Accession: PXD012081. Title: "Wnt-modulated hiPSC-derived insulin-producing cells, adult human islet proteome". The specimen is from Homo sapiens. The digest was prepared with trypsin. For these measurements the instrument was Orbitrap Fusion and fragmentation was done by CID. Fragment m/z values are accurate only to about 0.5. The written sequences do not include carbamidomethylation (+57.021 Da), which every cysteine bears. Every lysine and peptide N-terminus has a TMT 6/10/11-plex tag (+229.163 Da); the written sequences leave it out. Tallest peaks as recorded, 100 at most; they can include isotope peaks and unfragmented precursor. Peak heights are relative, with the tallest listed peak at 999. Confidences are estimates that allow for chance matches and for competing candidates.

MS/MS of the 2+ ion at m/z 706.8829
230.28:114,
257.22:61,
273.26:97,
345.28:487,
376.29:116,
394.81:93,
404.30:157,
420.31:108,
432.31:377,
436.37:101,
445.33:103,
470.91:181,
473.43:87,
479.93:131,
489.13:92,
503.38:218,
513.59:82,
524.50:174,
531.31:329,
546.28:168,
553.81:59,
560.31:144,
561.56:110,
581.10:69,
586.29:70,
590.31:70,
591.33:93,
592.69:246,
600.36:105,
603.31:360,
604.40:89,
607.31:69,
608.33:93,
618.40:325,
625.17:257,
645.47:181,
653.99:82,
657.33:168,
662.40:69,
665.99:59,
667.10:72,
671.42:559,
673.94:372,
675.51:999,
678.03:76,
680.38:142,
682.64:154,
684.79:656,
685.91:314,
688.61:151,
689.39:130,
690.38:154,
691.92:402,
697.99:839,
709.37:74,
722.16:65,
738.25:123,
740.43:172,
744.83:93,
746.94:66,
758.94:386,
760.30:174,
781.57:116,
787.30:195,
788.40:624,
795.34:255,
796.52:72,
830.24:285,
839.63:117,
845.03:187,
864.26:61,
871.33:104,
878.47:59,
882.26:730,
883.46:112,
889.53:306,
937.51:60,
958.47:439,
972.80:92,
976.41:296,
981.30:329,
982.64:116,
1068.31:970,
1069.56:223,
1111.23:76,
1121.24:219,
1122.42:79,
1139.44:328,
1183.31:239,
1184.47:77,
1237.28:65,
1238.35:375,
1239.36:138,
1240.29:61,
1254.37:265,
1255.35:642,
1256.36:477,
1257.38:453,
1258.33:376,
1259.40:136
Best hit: DSVSGITSYVR (confidence 99%)
Formula: C58[13C]4H102N15[15N]O21
Calculated monoisotopic mass: 1411.7510 Da
Precursor error: +0.2 ppm
Intensity explained: 43%
Bond coverage: 9 of 10
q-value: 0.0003
From protein: Apoptotic protease-activating factor 1 (APAF1, O14727)
Location: 101-111
Protein's organism: Homo sapiens
Observed mass: 1411.751 Da
Assignments:
m/z 257.22: y2-NH3
m/z 345.28: b1
m/z 404.30: a2
m/z 420.31: y3-NH3
m/z 432.31: b2
m/z 503.38: a3
m/z 524.50: y4
m/z 531.31: b3
m/z 590.31: a4
m/z 600.36: b4-H2O
m/z 607.31: y5-H2O
m/z 608.33: y5-NH3
m/z 618.40: b4
m/z 625.17: y5
m/z 657.33: b5-H2O
m/z 675.51: b5
m/z 697.99: p-H2O²⁺
m/z 738.25: y6
m/z 788.40: b6
m/z 795.34: y7
m/z 796.52: y7+i
m/z 871.33: b7-H2O
m/z 882.26: y8
m/z 883.46: y8+i
m/z 889.53: b7
m/z 958.47: b8-H2O
m/z 976.41: b8
m/z 981.30: y9
m/z 1068.31: y10
m/z 1139.44: b9